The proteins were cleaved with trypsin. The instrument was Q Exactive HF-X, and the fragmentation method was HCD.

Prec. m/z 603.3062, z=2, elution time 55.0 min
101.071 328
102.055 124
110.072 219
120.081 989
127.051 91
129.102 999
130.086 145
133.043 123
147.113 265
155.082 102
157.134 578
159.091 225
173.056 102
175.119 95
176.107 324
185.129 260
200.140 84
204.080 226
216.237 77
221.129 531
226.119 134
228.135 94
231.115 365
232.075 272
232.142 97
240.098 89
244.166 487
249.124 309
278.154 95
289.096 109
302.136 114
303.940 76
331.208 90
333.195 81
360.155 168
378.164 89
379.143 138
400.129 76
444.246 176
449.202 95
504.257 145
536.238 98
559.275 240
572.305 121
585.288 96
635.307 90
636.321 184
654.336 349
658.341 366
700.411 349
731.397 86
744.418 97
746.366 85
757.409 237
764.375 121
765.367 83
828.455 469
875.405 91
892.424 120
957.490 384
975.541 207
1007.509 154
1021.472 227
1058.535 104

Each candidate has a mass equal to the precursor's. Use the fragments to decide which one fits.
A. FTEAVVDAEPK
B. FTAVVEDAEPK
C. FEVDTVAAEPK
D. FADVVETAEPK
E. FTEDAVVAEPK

It is A, FTEAVVDAEPK. The b and y ion matches total 12 for A, 7 for B, 4 for C, 4 for D and 8 for E.

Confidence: firm
Peak labels: 147.113 [y1], 244.166 [y2], 444.246 [y4], 559.275 [y5], 658.341 [y6], 757.409 [y7], 828.455 [y8], 957.490 [y9], 1058.535 [y10], 249.124 [b2], 378.164 [b3], 449.202 [b4], 129.102 [y1-H2O], 130.086 [y1-NH3], 231.115 [b2-H2O], 360.155 [b3-H2O], 221.129 [a2], 302.136 [internal TEA], 102.055 [E immonium], 120.081 [F immonium]